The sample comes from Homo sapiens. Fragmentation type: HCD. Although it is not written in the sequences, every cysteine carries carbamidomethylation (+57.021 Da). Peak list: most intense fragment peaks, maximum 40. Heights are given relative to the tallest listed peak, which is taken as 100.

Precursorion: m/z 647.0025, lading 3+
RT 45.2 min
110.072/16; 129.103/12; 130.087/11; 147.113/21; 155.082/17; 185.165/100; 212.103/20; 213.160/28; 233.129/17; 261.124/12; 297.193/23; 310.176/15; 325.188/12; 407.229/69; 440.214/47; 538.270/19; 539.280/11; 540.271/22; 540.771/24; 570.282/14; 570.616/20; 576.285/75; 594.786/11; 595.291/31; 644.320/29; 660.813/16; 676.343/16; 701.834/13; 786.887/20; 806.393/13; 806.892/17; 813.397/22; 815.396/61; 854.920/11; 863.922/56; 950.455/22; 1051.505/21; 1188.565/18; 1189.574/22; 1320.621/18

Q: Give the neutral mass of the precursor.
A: 1937.986 Da, the result of (m/z minus 1.00728) times 3.

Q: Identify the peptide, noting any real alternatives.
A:
1. VIPGGIDVHTHFQMPYK [99%]

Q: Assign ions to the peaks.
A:
ion	m/z
immonium H	110.072
y1-H2O	129.103
y1-NH3	130.087
y1	147.113
internal PG	155.082
a2	185.165
internal PGG	212.103
b2	213.160
y4-NH3(2+)	261.124
y2	310.176
internal IPGG	325.188
y3	407.229
internal PGGID	440.214
y4	538.270
internal PGGIDV	539.280
y15(3+)	576.285
y9(2+)	594.786
y10(2+)	644.320
y11(2+)	701.834
y13(2+)	786.887
y6	813.397
y14(2+)	815.396
y15-H2O(2+)	854.920
y15(2+)	863.922
y7	950.455
y8	1051.505
y9	1188.565
y9+i	1189.574